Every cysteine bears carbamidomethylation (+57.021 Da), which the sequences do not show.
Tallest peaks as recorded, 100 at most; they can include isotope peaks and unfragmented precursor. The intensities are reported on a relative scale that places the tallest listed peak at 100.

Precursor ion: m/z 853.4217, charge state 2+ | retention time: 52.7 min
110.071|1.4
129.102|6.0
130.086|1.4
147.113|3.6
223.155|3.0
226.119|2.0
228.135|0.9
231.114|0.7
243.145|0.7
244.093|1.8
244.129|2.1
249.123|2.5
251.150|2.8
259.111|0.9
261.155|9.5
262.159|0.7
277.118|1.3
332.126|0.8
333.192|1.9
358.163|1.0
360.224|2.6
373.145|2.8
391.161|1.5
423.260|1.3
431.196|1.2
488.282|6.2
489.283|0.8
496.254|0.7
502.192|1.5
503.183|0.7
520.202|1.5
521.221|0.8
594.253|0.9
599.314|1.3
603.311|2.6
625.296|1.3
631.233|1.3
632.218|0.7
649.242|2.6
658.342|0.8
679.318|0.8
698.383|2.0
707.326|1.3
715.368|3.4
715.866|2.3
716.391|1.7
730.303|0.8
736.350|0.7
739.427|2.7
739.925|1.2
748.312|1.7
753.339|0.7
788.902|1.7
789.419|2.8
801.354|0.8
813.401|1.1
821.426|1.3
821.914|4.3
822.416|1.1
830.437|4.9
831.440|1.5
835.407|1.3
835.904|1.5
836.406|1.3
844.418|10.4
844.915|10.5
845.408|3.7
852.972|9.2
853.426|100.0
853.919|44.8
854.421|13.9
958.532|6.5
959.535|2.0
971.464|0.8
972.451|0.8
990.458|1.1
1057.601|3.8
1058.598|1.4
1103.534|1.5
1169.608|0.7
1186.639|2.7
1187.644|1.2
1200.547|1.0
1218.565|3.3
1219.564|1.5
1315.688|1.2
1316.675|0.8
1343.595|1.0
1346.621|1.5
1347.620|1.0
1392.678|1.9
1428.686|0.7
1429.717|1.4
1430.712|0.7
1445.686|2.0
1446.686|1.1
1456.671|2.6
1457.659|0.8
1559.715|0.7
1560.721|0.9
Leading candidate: EFNEEVKNIDGAVNK
Match confidence: high
Chemical formula: C73H116N20O27 | Monoisotopic mass: 1704.8319 Da | Precursor error: -1.8 ppm | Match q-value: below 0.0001 | Taxon: Bacteroides intestinalis | Precursor neutral mass: 1704.829 Da
Peak annotations: y(1) = 147.113, y(2) = 261.155, y(3) = 360.224, y(5) = 488.282, y(6) = 603.311, y(7) = 716.391, y(8) = 830.437, y(9) = 958.532, y(10) = 1057.601, y(11) = 1186.639, y(12) = 1315.688, y(12) 2+ = 658.342, y(13) = 1429.717, y(13) 2+ = 715.368, y(14) 2+ = 788.902, b(2) = 277.118, b(3) = 391.161, b(4) = 520.202, b(5) = 649.242, b(6) = 748.312, b(8) = 990.458, b(9) = 1103.534, b(10) = 1218.565, b(12) = 1346.621, b(13) = 1445.686, b(14) = 1559.715, y(1)-H2O = 129.102, y(1)-NH3 = 130.086, y(2)-H2O = 243.145, y(2)-NH3 = 244.129, y(7)-H2O = 698.383, y(8)-NH3 = 813.401, y(11)-NH3 = 1169.608, b(2)-H2O = 259.111, b(3)-H2O = 373.145, b(4)-H2O = 502.192, b(4)-NH3 = 503.183, b(5)-H2O = 631.233, b(5)-NH3 = 632.218, b(6)-H2O = 730.303, b(8)-H2O = 972.451, b(10)-H2O = 1200.547, a(2) = 249.123, prec-H2O 2+ = 844.418, prec 2+ = 853.426, int NI = 228.135, int NE = 244.093, int EEV = 358.163, y(2) iso1 = 262.159, y(5) iso1 = 489.283, y(13) 2+ iso1 = 715.866, y(8) iso1 = 831.440, prec-H2O 2+ iso1 = 844.915, y(9) iso1 = 959.535, y(10) iso1 = 1058.598, y(11) iso1 = 1187.644, b(10) iso1 = 1219.564, b(12) iso1 = 1347.620, y(13) iso1 = 1430.712, b(13) iso1 = 1446.686, b(14) iso1 = 1560.721

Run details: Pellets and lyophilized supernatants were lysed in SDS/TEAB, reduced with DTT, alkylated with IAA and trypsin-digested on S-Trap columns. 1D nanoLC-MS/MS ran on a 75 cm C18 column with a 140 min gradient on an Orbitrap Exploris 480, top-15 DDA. Proteins were cut into peptides with trypsin. These are HCD spectra acquired on Orbitrap Exploris 480.